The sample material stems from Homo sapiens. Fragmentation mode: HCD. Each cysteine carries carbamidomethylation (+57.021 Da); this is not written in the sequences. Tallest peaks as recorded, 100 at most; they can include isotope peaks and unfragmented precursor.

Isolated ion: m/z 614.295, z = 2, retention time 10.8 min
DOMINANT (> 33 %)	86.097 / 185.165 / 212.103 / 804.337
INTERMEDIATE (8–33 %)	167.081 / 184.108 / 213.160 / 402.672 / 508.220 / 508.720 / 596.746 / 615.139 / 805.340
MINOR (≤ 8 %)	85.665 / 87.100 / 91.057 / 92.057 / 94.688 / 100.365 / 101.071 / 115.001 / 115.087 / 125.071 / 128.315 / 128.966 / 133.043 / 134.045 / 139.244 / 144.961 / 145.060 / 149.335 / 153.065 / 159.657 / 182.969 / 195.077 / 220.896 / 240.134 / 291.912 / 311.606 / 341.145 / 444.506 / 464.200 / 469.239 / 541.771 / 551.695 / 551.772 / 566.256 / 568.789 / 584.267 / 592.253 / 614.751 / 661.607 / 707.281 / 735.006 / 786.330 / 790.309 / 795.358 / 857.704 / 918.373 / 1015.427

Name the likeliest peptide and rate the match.
#1 LVPNPN(+0.98)QKDSD 95%

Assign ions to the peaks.
| m/z | ion |
|---|---|
| 134.05 | y1 +D |
| 464.20 | y4 +KDS |
| 592.25 | y5 +Q |
| 707.28 | y6 +N(+0.98) |
| 804.34 | y7 +P |
| 402.67 | y7++ |
| 918.37 | y8 +N |
| 1015.43 | y9 +P |
| 508.22 | y9++ |
| 213.16 | b2 +LV |
| 786.33 | y7-H2O |
| 185.17 | a2 |
| 184.11 | PN-CO internal |
| 212.10 | PN internal |
| 341.15 | PN(+0.98)Q internal |
| 469.24 | PN(+0.98)QK internal |
| 584.27 | PN(+0.98)QKD internal |
| 86.10 | imm(L/I) |
| 101.07 | imm(Q) |
| 87.10 | imm(L/I) 13C |
| 508.72 | y9++ 13C |
| 805.34 | y7 13C |

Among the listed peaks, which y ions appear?
y1, y4, y5, y6, y7, y8 and y9.

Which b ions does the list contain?
b2.

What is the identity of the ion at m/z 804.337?
Peak m/z 804.337 -> y7: the last 7 residues (PNQKDSD), charge 1+.